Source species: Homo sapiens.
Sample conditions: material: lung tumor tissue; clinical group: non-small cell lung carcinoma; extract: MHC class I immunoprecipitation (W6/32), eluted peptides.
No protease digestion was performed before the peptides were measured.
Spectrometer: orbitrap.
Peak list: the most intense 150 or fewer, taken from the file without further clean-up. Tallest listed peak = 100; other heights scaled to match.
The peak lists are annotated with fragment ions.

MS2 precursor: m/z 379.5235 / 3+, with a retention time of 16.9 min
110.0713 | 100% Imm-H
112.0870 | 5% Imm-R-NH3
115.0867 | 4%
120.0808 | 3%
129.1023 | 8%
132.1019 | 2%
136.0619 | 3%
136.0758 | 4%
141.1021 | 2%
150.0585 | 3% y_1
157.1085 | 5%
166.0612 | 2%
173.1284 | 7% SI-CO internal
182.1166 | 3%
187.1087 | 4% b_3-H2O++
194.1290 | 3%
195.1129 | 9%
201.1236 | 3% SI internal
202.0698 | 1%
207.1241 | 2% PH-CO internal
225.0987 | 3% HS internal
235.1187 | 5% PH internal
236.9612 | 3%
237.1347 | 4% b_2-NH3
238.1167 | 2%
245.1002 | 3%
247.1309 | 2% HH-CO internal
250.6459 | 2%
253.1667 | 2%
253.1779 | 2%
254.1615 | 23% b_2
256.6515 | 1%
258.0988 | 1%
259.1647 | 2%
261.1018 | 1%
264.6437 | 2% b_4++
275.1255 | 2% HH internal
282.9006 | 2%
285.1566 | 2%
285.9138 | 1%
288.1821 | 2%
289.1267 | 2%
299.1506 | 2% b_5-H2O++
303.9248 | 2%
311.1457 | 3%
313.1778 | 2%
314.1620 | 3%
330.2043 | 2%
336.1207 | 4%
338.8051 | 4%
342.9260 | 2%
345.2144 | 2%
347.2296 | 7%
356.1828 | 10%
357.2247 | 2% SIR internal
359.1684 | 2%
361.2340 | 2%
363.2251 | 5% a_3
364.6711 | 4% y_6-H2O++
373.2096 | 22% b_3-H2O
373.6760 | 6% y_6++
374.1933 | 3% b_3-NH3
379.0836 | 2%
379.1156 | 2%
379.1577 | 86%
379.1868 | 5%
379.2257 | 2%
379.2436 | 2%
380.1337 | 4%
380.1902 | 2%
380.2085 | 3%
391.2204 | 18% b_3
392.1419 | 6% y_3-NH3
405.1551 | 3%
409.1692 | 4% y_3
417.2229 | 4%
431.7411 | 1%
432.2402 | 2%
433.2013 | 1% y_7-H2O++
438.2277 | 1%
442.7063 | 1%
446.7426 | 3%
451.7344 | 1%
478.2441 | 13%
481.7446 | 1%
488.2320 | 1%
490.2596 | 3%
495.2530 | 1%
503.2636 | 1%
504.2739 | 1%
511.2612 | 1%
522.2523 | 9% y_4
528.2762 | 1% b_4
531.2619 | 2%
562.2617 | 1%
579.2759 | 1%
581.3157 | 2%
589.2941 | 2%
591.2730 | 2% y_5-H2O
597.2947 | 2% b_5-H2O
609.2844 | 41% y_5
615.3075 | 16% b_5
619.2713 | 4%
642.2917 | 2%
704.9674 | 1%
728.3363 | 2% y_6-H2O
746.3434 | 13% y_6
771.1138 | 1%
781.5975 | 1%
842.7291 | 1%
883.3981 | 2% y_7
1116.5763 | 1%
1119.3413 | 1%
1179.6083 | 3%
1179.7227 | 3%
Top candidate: RPHHSIRCM (very strong, 99%)
Mods: none
Molecular formula: C46H77N19O11S2
Monoisotopic mass: 1135.5491 Da
Intensity explained: 52%
Protein: C-Jun-amino-terminal kinase-interacting protein 4 (SPAG9, O60271)
Protein's organism: Homo sapiens
Neutral mass: 1135.549 Da